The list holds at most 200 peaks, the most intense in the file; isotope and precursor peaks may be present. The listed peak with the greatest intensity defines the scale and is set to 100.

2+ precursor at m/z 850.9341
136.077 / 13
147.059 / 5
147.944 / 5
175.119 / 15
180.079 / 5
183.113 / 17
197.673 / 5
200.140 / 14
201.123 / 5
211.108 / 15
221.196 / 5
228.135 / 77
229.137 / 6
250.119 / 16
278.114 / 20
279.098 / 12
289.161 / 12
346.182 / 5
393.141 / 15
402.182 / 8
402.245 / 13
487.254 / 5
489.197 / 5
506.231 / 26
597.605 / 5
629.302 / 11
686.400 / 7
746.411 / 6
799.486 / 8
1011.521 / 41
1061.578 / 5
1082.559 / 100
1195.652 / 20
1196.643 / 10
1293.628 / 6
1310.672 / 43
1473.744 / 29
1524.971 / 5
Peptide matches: {"INYDLAN[Ammonia-loss]DLGNLLNR": "75%", "something unlisted": "25%"}
Fragment annotation: Imm-Y (136.077); y1+ (175.119); a2+ (200.140); b2-NH3+ (211.108); b2+ (228.135); b2+ iso1 (229.137); int(NY-CO) (250.119); int(NY) (278.114); int(YD) (279.098); y2+ (289.161); int(NYD) (393.141); y3+ (402.245); b4-NH3+ (489.197); b4+ (506.231); y6+ (686.400); y7+ (799.486); y9+ (1011.521); y10+ (1082.559); y11+ (1195.652); y12-NH3+ (1293.628); y12+ (1310.672); y13+ (1473.744)

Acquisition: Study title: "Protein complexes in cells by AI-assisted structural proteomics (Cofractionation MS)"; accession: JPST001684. Sample: Bacillus subtilis subsp. subtilis str. 168. Experimental condition: strain: 168. Proteolysis was carried out with trypsin. Acquisition instrument: Q Exactive.